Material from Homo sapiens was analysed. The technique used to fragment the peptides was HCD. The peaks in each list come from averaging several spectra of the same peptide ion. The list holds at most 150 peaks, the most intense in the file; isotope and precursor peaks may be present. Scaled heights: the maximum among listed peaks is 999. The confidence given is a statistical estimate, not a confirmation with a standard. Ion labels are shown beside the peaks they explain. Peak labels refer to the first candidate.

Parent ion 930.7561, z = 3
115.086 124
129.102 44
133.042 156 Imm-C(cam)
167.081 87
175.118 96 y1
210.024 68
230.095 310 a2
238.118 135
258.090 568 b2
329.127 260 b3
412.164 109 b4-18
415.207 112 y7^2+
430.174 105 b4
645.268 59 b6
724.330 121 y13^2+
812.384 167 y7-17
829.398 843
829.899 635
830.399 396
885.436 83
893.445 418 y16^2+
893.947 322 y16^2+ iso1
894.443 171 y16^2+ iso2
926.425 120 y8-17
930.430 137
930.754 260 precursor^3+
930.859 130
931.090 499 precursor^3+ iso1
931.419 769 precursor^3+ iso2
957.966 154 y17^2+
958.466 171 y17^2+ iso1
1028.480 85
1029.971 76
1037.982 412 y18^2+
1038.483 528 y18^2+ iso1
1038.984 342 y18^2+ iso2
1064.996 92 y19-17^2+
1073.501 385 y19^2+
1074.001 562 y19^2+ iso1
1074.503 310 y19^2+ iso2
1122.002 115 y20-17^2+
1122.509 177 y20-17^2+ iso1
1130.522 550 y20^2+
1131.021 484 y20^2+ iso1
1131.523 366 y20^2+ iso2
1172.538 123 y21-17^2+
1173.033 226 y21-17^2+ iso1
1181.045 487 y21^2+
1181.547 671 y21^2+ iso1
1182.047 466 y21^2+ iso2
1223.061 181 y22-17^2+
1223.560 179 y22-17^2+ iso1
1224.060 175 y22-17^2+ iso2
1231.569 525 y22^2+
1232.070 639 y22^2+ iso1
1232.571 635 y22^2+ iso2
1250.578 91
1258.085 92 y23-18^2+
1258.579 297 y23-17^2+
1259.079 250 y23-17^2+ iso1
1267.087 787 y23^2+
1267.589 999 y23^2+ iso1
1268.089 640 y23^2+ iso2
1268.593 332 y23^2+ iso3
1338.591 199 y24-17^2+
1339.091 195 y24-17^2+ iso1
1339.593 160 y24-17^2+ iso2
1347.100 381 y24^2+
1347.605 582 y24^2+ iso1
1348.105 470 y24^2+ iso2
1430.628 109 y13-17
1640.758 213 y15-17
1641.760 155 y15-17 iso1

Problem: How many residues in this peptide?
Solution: It contains 25 residues.

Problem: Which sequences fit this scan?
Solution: PC(cam)ATTNAC(cam)EKPIGSC(cam)VTNPC(cam)GPRSR [very strong]

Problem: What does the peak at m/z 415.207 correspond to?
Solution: That's y7^2+ at m/z 415.207, in other words the last 7 residues (PCGPRSR), charge 2+.

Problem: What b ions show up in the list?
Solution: b2, b3, b4 and b6.

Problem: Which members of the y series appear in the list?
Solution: y1, y7, y13, y16, y17, y18, y19, y20, y21, y22, y23 and y24.

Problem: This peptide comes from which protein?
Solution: Keratin, type I cuticular Ha3-II (KRT33B, Q14525), residues 371 to 395.